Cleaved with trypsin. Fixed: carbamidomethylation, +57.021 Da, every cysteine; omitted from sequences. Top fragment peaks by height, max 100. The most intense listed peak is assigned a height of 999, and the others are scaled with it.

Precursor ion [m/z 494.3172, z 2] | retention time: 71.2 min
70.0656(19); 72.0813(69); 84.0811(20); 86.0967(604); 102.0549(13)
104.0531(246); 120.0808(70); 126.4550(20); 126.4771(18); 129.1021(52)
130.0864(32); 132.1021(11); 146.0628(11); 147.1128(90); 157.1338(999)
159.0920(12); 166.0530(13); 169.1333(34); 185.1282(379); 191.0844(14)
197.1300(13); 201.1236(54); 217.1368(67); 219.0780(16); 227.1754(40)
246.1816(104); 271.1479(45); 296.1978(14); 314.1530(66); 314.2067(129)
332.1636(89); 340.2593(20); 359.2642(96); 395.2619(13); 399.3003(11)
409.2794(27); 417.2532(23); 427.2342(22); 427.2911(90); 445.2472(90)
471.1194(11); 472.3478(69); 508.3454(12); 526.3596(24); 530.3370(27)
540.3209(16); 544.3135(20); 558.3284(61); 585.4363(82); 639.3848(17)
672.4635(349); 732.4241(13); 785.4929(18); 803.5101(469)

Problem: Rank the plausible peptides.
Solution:
1. ALMSLLLVK [firm, 99%]

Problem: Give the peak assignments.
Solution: {"147.1128": "y1+", "246.1816": "y2+", "359.2642": "y3+", "472.3478": "y4+", "585.4363": "y5+", "672.4635": "y6+", "803.5101": "y7+", "185.1282": "b2+", "129.1021": "y1-H2O+", "130.0864": "y1-NH3+", "785.4929": "y7-H2O+", "157.1338": "a2+", "191.0844": "internal MS-CO", "201.1236": "internal SL", "219.0780": "internal MS", "227.1754": "internal LL", "296.1978": "internal SLL-H2O", "314.1530": "internal LMS-H2O", "314.2067": "internal SLL", "332.1636": "internal LMS", "340.2593": "internal LLL", "427.2911": "internal SLLL", "445.2472": "internal LMSL", "72.0813": "Imm-V", "84.0811": "Imm-K-NH3", "86.0967": "Imm-L/I", "104.0531": "Imm-M"}